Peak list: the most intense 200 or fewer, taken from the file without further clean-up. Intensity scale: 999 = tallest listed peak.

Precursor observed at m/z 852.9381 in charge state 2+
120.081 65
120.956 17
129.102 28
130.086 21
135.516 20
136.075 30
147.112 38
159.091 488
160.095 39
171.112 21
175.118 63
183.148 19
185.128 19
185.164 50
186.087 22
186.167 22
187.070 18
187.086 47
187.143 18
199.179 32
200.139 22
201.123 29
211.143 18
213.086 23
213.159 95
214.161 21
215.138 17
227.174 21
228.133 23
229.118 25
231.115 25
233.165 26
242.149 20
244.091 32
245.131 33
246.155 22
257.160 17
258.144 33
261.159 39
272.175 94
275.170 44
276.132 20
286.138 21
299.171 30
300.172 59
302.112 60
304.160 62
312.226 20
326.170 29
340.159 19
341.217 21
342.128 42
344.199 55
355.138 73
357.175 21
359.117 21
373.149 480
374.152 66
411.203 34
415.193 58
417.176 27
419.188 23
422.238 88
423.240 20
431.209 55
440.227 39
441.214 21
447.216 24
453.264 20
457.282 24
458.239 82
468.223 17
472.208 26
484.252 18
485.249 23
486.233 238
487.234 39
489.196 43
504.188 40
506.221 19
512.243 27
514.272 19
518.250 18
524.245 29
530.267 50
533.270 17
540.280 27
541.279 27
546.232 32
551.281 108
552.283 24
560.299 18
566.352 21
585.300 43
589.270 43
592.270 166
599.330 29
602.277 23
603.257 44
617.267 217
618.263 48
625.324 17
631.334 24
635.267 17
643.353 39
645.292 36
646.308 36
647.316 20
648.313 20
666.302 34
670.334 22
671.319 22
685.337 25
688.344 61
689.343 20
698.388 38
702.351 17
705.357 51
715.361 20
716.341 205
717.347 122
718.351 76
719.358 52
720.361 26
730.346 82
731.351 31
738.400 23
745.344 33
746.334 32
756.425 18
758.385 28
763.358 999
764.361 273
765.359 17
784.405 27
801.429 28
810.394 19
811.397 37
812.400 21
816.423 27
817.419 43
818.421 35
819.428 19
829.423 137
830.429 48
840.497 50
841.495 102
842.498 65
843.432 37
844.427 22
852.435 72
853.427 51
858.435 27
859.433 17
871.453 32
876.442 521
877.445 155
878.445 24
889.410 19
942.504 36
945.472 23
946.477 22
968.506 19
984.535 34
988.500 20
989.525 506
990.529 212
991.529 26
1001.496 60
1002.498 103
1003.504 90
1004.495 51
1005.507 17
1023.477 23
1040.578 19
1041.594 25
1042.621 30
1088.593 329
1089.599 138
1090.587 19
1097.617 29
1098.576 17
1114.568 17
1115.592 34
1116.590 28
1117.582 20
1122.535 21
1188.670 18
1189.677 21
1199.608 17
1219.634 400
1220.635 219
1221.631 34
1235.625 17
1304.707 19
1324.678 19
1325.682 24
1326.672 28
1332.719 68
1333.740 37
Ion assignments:
120.081 → imm. F
129.102 → y1-18
130.086 → y1-17
147.112 → y1
159.091 → imm. W
160.095 → imm. W isotope
183.148 → int LP-28
185.164 → int VL-28
187.070 → b2
199.179 → int LL-28
211.143 → int LP
213.086 → int PD
213.159 → int VL
214.161 → int VL isotope
227.174 → int LL
231.115 → int MV
245.131 → int IM
257.160 → y2-18
258.144 → y2-17
272.175 → int WI-28
275.170 → y2
276.132 → int FQ
300.172 → int WI
302.112 → int DW
326.170 → int LPD
342.128 → int PDE
344.199 → int IMV
355.138 → b3-18
373.149 → b3
374.152 → b3 isotope
415.193 → int DWI
422.238 → y3
423.240 → y3 isotope
431.209 → int WIM
457.282 → int IMVL
458.239 → a4
468.223 → b4-18
486.233 → b4
487.234 → b4 isotope
489.196 → int PDEF
533.270 → y4-18
546.232 → int DWIM
551.281 → y4
552.283 → y4 isotope
617.267 → b5
666.302 → y5
688.344 → a6
689.343 → a6 isotope
716.341 → b6
717.347 → b6 isotope
718.351 → b6 2nd isotope
719.358 → b6 3rd isotope
745.344 → y6-18
746.334 → y6-17
763.358 → y6
764.361 → y6 isotope
765.359 → y6 2nd isotope
801.429 → a7
817.419 → y13^2+
829.423 → b7
830.429 → b7 isotope
858.435 → y7-18
859.433 → y7-18 isotope
876.442 → y7
877.445 → y7 isotope
878.445 → y7 2nd isotope
942.504 → b8
989.525 → y8
990.529 → y8 isotope
991.529 → y8 2nd isotope
1088.593 → y9
1089.599 → y9 isotope
1219.634 → y10
1220.635 → y10 isotope
1221.631 → y10 2nd isotope
1332.719 → y11
First choice: ADWIMVLLPDEFQK
How sure: almost certain
Runners-up: n/a
Monoisotopic mass: 1703.8593 Da
Precursor mass error: +1.4 ppm
Intensity explained: 68%
Cleavages seen: 13 of 13
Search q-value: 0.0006
Precursor neutral mass: 1703.862 Da
Order not shown by the fragments: none

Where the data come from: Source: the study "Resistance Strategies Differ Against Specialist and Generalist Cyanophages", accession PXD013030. Sample details: organism: Synechococcus; treatment: cyanophage infection. The protein sample was treated with trypsin for digestion. Note that the data were acquired on Q Exactive with HCD fragmentation.